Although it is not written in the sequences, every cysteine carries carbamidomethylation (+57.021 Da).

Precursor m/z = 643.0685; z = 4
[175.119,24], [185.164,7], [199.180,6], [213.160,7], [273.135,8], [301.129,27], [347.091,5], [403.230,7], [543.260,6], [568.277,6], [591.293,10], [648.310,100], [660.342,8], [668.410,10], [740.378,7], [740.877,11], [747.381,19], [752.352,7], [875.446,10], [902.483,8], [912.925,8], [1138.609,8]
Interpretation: HYEIVFLVHPDQSEQVGGMVER (confidence 0.90)
Mods: none; Molecular formula: C114H173N31O35S; Theoretical neutral mass: 2568.2431 Da; Error: +0.7 ppm; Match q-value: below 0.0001; Protein: Small ribosomal subunit protein bS6 (rpsF, Q9HUM9); Location: 3-24; Taxon: Pseudomonas aeruginosa
Peak assignments:
[175.119,24] [y(1)], [185.164,7] [int IV-CO], [199.180,6] [n/a], [213.160,7] [int IV], [273.135,8] [a(2)], [301.129,27] [b(2)], [347.091,5] [n/a], [403.230,7] [y(3)], [543.260,6] [b(4)], [568.277,6] [n/a], [591.293,10] [y(5)], [648.310,100] [y(6)], [660.342,8] [n/a], [668.410,10] [n/a], [740.378,7] [n/a], [740.877,11] [n/a], [747.381,19] [y(7)], [752.352,7] [n/a], [875.446,10] [y(8)], [902.483,8] [b(7)], [912.925,8] [n/a], [1138.609,8] [b(9)]

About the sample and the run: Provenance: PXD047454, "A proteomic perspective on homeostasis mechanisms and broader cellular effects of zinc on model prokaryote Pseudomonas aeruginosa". Sample organism: Pseudomonas aeruginosa PAO1. Cell pellets lysed in HEPES/SDS, benzonase, DTT/iodoacetamide, magnetic bead (SP3-like) clean-up, trypsin digestion; C18 nanoLC 240-min gradient on Q Exactive, DDA top10 and DIA 24 m/z windows. Experimental condition: material: cells; medium: M9 minimal medium; time: 16 h (mid-log phase). Protease: trypsin. The mass spectrometer used for acquisition was Q Exactive.